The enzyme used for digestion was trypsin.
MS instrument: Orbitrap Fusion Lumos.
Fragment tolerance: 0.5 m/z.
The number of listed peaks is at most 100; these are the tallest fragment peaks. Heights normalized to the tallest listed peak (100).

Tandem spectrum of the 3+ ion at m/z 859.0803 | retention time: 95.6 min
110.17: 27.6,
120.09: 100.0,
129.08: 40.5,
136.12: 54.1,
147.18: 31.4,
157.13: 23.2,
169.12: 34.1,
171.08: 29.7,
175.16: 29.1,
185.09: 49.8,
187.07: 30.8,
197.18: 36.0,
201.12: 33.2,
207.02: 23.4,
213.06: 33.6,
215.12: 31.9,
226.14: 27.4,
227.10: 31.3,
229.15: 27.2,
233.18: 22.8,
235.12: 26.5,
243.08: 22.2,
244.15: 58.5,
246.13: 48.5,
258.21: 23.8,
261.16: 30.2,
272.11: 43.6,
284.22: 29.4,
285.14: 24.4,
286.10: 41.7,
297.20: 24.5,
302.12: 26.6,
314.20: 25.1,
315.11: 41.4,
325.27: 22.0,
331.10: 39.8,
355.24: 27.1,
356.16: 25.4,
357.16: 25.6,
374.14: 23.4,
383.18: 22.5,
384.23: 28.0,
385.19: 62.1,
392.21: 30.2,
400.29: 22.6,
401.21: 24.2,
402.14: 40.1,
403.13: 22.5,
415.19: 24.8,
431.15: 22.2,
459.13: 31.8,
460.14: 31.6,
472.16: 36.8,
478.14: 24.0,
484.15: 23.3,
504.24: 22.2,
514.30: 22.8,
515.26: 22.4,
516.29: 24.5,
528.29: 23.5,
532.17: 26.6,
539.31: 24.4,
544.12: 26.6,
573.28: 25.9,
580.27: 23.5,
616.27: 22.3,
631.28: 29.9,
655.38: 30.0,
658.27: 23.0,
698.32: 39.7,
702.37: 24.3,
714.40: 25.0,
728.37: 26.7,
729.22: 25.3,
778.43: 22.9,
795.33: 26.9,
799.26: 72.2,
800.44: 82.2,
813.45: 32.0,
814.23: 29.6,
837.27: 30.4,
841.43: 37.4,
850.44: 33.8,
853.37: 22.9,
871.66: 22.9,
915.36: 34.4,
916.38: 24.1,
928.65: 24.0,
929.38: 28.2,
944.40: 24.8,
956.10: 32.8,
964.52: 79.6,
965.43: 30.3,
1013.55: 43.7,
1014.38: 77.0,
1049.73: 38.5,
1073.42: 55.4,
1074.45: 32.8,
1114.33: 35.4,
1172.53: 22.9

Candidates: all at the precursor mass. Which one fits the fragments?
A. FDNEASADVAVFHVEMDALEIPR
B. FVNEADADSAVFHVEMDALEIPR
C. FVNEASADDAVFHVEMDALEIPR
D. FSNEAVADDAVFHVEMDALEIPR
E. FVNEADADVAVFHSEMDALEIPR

(D)
A count of matched b and y ions gives 18 for A, 17 for B, 19 for C, 24 for D and 11 for E.

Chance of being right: 99%
Matched peaks:
y1 +R: 175.16
y2 +P: 272.11
y3 +I: 385.19
y4 +E: 514.30
y5++ +L: 314.20
y6 +A: 698.32
y7 +D: 813.45
y8 +M: 944.40
y9 +E: 1073.42
y10 +V: 1172.53
y11++ +H: 655.38
y13++ +VF: 778.43
y15++ +DA: 871.66
y16++ +D: 929.38
y17++ +A: 964.52
y18++ +V: 1014.38
y19++ +A: 1049.73
y20++ +E: 1114.33
b2 +FS: 235.12
b4 +NE: 478.14
y1-H2O: 157.13
y7-H2O: 795.33
b5-NH3: 532.17
b6-NH3: 631.28
a2: 207.02
precursor-H2O+++: 853.37
H immonium: 110.17
F immonium: 120.09
y9 M+1: 1074.45